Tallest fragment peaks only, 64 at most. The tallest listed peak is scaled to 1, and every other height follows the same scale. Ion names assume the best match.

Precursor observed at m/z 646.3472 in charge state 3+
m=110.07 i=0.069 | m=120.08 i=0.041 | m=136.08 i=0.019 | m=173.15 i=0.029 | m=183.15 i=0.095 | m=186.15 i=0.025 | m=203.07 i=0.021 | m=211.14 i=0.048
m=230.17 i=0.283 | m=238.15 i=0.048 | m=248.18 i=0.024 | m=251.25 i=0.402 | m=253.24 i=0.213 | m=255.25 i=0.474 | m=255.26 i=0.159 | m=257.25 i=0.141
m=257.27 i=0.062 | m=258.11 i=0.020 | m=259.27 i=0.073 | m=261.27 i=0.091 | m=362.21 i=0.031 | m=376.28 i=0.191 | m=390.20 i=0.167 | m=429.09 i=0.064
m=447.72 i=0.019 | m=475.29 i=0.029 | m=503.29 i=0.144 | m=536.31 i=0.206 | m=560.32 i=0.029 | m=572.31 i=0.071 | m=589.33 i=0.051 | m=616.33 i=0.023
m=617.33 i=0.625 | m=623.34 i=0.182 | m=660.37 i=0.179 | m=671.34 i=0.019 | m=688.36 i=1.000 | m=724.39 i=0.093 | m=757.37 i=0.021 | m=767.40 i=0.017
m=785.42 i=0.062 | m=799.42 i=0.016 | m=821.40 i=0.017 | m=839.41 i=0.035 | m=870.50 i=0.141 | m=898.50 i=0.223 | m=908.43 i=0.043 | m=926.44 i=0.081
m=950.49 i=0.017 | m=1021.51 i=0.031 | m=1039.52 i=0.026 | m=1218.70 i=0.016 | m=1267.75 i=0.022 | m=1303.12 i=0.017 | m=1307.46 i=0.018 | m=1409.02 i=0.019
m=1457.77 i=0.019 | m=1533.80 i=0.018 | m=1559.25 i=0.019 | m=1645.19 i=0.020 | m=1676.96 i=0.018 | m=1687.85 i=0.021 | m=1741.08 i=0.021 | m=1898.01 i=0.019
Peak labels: y1 = 376.28, y2 = 536.31, y3 = 623.34, y4 = 724.39, y5 = 839.41, y6 = 926.44, y7 = 1039.52, b1 = 390.20, b2 = 503.29, b3 = 617.33, b4 = 688.36, b5 = 785.42, b6 = 898.50, y5-H2O = 821.40, y6-H2O = 908.43, y7-H2O = 1021.51, y9-H2O++ = 616.33, b4-NH3 = 671.34, a1 = 362.21, a2 = 475.29, a3 = 589.33, a4 = 660.37, a6 = 870.50, int PI-CO = 183.15, int SD = 203.07, int PI = 211.14, cleaved tag = 230.17
Ranked matches:
1. [TMT6plex]-C[Carbamidomethyl]LNAPILSDTSC[Carbamidomethyl]K[TMT6plex], probability 99%
Calculated monoisotopic mass: 1936.0164 Da
Matched intensity: 63%
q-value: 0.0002
Observed mass: 1936.020 Da
Order not shown by the fragments: none

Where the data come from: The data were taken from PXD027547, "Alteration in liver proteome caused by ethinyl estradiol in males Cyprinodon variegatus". Sample origin: Cyprinodon variegatus. Experimental condition: run type: fraction series; material: liver; sex: male; TMT mix: 5 ethinyl estradiol 100 ng/L pools and 5 solvent control (DMSO) pools; time: 7 days exposure. Enzyme used for proteolysis: trypsin. The experiment used LTQ Orbitrap Elite as its mass spectrometer.